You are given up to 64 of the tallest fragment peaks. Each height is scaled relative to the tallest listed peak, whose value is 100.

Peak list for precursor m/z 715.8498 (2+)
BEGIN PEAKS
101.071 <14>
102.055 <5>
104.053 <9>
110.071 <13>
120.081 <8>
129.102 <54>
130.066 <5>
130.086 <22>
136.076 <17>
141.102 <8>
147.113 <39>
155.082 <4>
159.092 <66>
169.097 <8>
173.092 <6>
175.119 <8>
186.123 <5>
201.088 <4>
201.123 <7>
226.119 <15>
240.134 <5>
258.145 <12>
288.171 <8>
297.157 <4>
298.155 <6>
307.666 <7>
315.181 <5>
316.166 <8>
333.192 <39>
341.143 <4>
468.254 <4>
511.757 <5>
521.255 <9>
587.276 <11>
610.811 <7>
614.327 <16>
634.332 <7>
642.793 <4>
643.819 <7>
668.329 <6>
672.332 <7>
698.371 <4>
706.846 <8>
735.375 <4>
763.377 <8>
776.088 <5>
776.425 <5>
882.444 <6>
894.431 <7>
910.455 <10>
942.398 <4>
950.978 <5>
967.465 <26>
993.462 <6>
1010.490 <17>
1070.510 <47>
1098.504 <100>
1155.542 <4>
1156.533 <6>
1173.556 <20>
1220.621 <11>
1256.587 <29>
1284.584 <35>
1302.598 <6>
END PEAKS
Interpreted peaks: 102.055 Imm-E; 104.053 Imm-M; 120.081 Imm-F; 129.102 y1-H2O; 130.086 y1-NH3; 136.076 Imm-Y; 147.113 y1; 159.092 Imm-W; 240.134 b3-H2O; 258.145 b3; 315.181 y2-H2O; 316.166 y2-NH3; 333.192 y2; 521.255 y4; 587.276 y9 2+; 634.332 b6; 642.793 b11 2+; 643.819 y10 2+; 668.329 y5; 672.332 y11 2+; 706.846 p-H2O 2+; 735.375 a7; 763.377 b7; 967.465 b9; 993.462 y8-NH3; 1010.490 y8; 1070.510 a10; 1098.504 b10; 1155.542 y9-H2O; 1156.533 y9-NH3; 1173.556 y9; 1256.587 a11; 1284.584 b11
Interpretation: SGLYGREFGMWK
How sure: 99%
Modified residues: none
Calculated mass: 1429.6813 Da
Precursor error: +2.6 ppm
Intensity explained: 75%
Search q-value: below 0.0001
Residues the ladder does not order: G5-R6

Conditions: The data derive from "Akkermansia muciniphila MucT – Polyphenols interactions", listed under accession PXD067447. Derived from Akkermansia muciniphila ATCC BAA-835. The sample: strain: MucT (ATCC BAA-835); material: cells; medium: basal medium; treatment: vehicle control; time: 12 h. The digesting enzyme was trypsin. MS/MS on Orbitrap Exploris 480, fragmentation by HCD.